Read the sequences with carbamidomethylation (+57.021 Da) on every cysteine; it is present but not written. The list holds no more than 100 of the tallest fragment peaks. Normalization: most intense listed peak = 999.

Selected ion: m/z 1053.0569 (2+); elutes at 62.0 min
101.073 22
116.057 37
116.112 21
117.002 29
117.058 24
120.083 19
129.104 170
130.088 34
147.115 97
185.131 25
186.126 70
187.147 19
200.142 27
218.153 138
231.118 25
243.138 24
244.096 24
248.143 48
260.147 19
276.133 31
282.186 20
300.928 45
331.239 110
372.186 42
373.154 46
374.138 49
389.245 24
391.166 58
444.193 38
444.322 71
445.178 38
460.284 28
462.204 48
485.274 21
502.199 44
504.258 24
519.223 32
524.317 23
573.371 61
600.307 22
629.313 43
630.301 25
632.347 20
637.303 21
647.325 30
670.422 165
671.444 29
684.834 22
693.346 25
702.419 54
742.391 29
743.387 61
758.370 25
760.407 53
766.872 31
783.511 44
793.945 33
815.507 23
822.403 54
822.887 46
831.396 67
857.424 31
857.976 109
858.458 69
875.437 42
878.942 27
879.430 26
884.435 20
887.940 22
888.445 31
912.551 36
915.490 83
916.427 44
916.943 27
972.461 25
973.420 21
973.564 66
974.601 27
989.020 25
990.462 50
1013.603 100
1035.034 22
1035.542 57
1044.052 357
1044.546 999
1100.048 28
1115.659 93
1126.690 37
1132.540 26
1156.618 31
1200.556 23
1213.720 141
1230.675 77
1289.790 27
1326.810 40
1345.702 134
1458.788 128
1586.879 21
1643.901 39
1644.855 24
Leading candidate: QFDAGKLDDAAGTIEELLAK
Conf.: almost certain
Not ruled out: -
Elemental formula: C92H149N23O33; Precursor error: +14.4 ppm; Bond coverage: 15 of 19; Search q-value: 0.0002; Protein: Lipoprotein (RAK27_10515, A0AAW9K2Y8); Species: Carnobacterium maltaromaticum; Observed mass: 2104.099 Da; Stretches of unproven order: G12-E15
Peaks accounted for:
147.12 → y(1)
218.15 → y(2)
331.24 → y(3)
444.32 → y(4)
573.37 → y(5)
973.56 → y(9)
1230.68 → y(12)
1345.70 → y(13)
1458.79 → y(14)
1586.88 → y(15)
793.95 → y(15)²⁺
1643.90 → y(16)
857.98 → y(17)²⁺
915.49 → y(18)²⁺
989.02 → y(19)²⁺
391.17 → b(3)
462.20 → b(4)
519.22 → b(5)
647.33 → b(6)
760.41 → b(7)
875.44 → b(8)
990.46 → b(9)
1132.54 → b(11)
766.87 → b(15)²⁺
831.40 → b(16)²⁺
887.94 → b(17)²⁺
129.10 → y(1)-H2O
130.09 → y(1)-NH3
200.14 → y(2)-H2O
373.15 → b(3)-H2O
374.14 → b(3)-NH3
444.19 → b(4)-H2O
445.18 → b(4)-NH3
502.20 → b(5)-NH3
629.31 → b(6)-H2O
630.30 → b(6)-NH3
742.39 → b(7)-H2O
743.39 → b(7)-NH3
857.42 → b(8)-H2O
972.46 → b(9)-H2O
693.35 → b(14)-H2O²⁺
822.89 → b(16)-NH3²⁺
878.94 → b(17)-H2O²⁺
879.43 → b(17)-NH3²⁺
101.07 → a(1)
248.14 → a(2)
1044.05 → precursor-H2O²⁺
1044.55 → precursor-NH3²⁺
185.13 → internal LA
186.13 → internal GK
243.14 → internal IE
244.10 → internal DAG
120.08 → immonium F
888.45 → b(17)²⁺ 13C

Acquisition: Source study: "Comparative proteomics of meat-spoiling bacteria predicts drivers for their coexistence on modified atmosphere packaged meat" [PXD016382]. Experimental condition: material: bacterial cells; medium: meat simulation medium; time: exponential growth phase. The peptides come from proteins digested with trypsin. MS/MS on Q Exactive HF-X, fragmentation by HCD.